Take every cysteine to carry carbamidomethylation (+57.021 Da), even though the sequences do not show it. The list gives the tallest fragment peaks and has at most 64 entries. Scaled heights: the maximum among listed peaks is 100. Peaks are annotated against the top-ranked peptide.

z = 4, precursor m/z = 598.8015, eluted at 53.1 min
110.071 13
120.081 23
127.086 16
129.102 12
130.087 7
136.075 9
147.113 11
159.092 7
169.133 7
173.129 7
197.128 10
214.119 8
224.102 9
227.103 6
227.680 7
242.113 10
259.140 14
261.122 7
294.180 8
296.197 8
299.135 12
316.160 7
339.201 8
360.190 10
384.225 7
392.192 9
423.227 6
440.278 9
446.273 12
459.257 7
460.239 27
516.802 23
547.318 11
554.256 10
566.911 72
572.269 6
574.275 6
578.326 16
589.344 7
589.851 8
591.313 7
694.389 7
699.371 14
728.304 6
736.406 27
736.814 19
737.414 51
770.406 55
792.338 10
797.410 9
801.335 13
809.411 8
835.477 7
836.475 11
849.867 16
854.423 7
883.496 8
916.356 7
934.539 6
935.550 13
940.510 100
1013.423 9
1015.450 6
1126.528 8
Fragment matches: 147.113 y1 +K | 446.273 y4 +GK(carb)A | 547.318 y5 +T | 694.389 y6 +F | 809.411 y7 +D | 797.410 y14^2+ | 854.423 y15^2+ +N | 572.269 b6 | 129.102 y1-18 | 130.087 y1-17 | 554.256 b6-18 | 120.081 imm(F)
Putative peptide: QATVGDINTERPGMLDFTGK(carb)AK - 40%

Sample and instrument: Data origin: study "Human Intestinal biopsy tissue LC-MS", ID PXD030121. Species sampled: Homo sapiens. Experimental condition: material: colon biopsy tissue; clinical group: severe ulcerative colitis; treatment: none (no infliximab history). Digestion was done with trypsin. Instrument used: Orbitrap Exploris 480. Fragmentation used: HCD.